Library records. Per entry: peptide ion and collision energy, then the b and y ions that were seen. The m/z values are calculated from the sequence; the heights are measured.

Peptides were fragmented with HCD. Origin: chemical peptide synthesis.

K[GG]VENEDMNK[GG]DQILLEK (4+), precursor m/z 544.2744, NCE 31
147.113	300	y1
236.132	40	b3(2+)
251.665	80	y4(2+)
276.155	370	y2
308.207	30	y5(2+)
342.214	250	b2
357.674	40	b5(2+)
389.239	599	y3
415.188	60	b6(2+)
471.256	210	b3
502.324	999	y4
550.819	60	y8(2+)
585.299	220	b4
607.841	120	y9(2+)
615.408	320	y5
658.799	50	b9(2+)
673.361	100	y10(2+)
714.342	170	b5
716.312	190	b10(2+)
730.874	210	y11(2+)
743.466	80	y6
780.341	160	b11(2+)
829.369	240	b6
858.493	200	y7
960.409	50	b7
1074.452	50	b8
1100.631	40	y8

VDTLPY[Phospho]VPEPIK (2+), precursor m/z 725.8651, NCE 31
147.113	40	y1
215.103	140	b2
316.150	380	b3
357.250	100	y3
429.234	10	b4
511.752	639	y8(2+)
568.294	60	y9(2+)
583.345	190	y5
682.413	40	y6
925.443	40	y7
1022.496	999	y8
1135.580	30	y9
1236.628	30	y10

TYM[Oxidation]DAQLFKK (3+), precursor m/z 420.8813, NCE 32
147.113	685	y1
265.118	313	b2
275.208	999	y2
367.732	118	y6(2+)
422.276	960	y3
425.245	157	y7(2+)
498.763	372	y8(2+)
527.181	255	b4
535.360	725	y4
580.294	98	y9(2+)
598.218	98	b5
663.419	274	y5
734.456	509	y6
849.483	725	y7
996.518	137	y8

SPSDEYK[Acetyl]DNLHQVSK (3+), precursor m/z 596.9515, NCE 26
147.113	48	y1
185.092	214	b2
234.145	95	y2
272.124	36	b3
299.669	24	y5(2+)
333.213	36	y3
356.211	12	y6(2+)
387.151	48	b4
413.233	48	y7(2+)
461.272	59	y4
470.746	36	y8(2+)
516.194	36	b5
555.799	107	y9(2+)
598.331	107	y5
637.330	274	y10(2+)
664.791	24	b11(2+)
701.852	178	y11(2+)
711.415	24	y6
728.821	48	b12(2+)
759.365	309	y12(2+)
778.355	59	b13(2+)
802.881	999	y13(2+)
821.871	24	b14(2+)
825.458	48	y7
851.408	83	y14(2+)
940.485	83	y8
964.389	12	b8
1078.432	12	b9
1110.590	36	y9

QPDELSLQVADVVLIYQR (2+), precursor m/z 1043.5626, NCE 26
175.119	148	y1
303.178	111	y2
466.241	999	y3
579.325	333	y4
583.272	111	b5
670.304	37	b6
692.409	370	y5
783.388	111	b7
791.477	259	y6
890.546	185	y7
911.447	74	b8
979.533	370	y17(2+)
1005.573	296	y8
1010.515	111	b9
1076.610	592	y9
1175.678	444	y10
1295.648	37	b12
1303.737	481	y11
1416.821	185	y12
1503.853	222	y13